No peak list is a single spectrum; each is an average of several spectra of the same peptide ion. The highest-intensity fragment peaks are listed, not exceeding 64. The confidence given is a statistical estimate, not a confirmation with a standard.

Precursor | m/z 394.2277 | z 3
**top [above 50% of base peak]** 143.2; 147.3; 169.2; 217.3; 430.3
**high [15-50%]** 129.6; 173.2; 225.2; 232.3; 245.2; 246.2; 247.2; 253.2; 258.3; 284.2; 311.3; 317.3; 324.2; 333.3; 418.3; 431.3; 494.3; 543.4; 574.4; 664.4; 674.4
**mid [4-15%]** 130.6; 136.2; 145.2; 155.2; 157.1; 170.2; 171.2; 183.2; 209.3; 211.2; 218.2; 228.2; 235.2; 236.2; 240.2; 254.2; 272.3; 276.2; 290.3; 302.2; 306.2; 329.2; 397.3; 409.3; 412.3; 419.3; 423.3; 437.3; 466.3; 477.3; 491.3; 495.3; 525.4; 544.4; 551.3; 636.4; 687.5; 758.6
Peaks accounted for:
| m/z | ion |
|---|---|
| 147.3 | y1+ |
| 246.2 | y2+ |
| 317.3 | y3+ |
| 418.3 | y4+ |
| 574.4 | y6+ |
| 687.5 | y7+ |
| 758.6 | y8+ |
| 171.2 | b2+ |
| 423.3 | b4+ |
| 494.3 | b5+ |
| 664.4 | b7+ |
| 228.2 | y2-H2O+ |
| 143.2 | a2+ |
| 258.3 | a3+ |
| 466.3 | a5+ |
| 419.3 | y4+ isotope |
| 495.3 | b5+ isotope |
Best candidate: GLDHAIGVTAVK
Estimated confidence: 99%
Modified residues: none; Theoretical neutral mass: 1179.6612 Da; Intensity explained: 28%; Bond coverage: 9 of 11; Order not shown by the fragments: G1-L2, D3-H4

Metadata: The sample material stems from Zea mays. Dissociation method: HCD. Fragment tolerance: 0.5 m/z.